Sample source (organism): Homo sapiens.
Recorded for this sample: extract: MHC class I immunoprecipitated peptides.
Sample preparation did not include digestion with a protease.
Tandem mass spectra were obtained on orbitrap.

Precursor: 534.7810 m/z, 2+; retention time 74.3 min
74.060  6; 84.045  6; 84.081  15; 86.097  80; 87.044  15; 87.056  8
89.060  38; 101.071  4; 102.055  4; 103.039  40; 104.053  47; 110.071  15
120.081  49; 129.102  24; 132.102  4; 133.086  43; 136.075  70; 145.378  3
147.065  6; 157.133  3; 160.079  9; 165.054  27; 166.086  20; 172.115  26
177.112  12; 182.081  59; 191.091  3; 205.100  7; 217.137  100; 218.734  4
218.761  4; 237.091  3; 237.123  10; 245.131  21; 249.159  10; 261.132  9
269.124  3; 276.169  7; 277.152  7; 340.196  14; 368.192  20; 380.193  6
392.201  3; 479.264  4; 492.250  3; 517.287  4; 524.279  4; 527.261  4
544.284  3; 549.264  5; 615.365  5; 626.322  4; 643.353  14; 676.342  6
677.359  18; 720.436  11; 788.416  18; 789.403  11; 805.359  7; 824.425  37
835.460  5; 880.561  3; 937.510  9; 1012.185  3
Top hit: MLFKGPNVY (very high)
Chemical formula: C51H77N11O12S | Theoretical neutral mass: 1067.5474 Da | Cleavages seen: 7 of 8 | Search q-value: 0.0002 | Organism: Homo sapiens | Observed mass: 1067.547 Da | Residues whose order the peaks leave open: P6-N7
Identified fragments: [(217.137, "a2"), (86.097, "imm. L/I"), (136.075, "imm. Y"), (182.081, "y1"), (120.081, "imm. F"), (104.053, "imm. M"), (824.425, "y7"), (245.131, "b2"), (368.192, "int. GPNV"), (677.359, "y6"), (788.416, "b7"), (84.081, "imm. K-NH3"), (937.510, "y8"), (87.056, "imm. N"), (276.169, "int. FK"), (549.264, "y5"), (392.201, "b3"), (492.250, "y4"), (269.124, "int. GPN")]